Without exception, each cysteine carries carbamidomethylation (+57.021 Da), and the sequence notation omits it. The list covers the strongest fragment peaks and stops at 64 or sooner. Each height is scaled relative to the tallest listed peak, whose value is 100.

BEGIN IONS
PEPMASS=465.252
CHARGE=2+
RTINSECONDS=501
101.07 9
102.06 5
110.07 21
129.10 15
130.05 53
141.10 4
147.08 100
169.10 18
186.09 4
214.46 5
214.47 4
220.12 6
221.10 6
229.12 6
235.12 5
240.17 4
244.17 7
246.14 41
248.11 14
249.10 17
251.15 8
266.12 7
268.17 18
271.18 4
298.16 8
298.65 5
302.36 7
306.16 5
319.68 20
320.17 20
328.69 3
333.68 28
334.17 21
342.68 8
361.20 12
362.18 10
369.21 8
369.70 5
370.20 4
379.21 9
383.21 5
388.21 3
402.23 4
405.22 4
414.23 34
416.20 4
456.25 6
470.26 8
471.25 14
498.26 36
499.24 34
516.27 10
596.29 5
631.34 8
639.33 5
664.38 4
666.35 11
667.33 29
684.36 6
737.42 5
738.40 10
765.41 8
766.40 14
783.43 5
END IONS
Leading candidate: QHIHPAVQ, probability 0.95
Modifications: none
Chemical formula: C41H64N14O11
Explained intensity: 78%
Cleavages seen: 5 of 7
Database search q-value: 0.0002
Observed mass: 928.489 Da
Marked peaks: y(1) at 147.08; y(1)-NH3 at 130.05; y(2) at 246.14; b(4)-H2O at 498.26; b(4)-NH3 at 499.24; y(4) at 414.23; b(6)-NH3 at 667.33; b(6)-H2O^2 at 333.68; b(6)-NH3^2 at 334.17; H immonium at 110.07; int(PA) at 169.10; int(PAV) at 268.17; b(2)-NH3 at 249.10; b(7)-NH3 at 766.40; b(2)-H2O at 248.11; b(3)-H2O at 361.20; b(6)-H2O at 666.35; b(4) at 516.27; b(3)-NH3 at 362.18; b(3) at 379.21; a(1) at 101.07; b(7)-H2O at 765.41; b(5)-H2O^2 at 298.16; b(6)^2 at 342.68; int(HI) at 251.15; b(2) at 266.12; precursor-H2O^2 at 456.25; b(6) at 684.36; y(2)-NH3 at 229.12; b(7) at 783.43; b(7)-H2O^2 at 383.21; int(HPA) at 306.16; b(5)-NH3 at 596.29; int(HP) at 235.12; b(5)-NH3^2 at 298.65; int(PA-CO) at 141.10; int(HPAV) at 405.22; y(6) at 664.38; int(HIH) at 388.21

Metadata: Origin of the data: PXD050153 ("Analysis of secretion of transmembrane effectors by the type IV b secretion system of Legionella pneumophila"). Organism: Legionella pneumophila. Digestion enzyme: trypsin. Fragmentation: HCD; instrument: Q Exactive.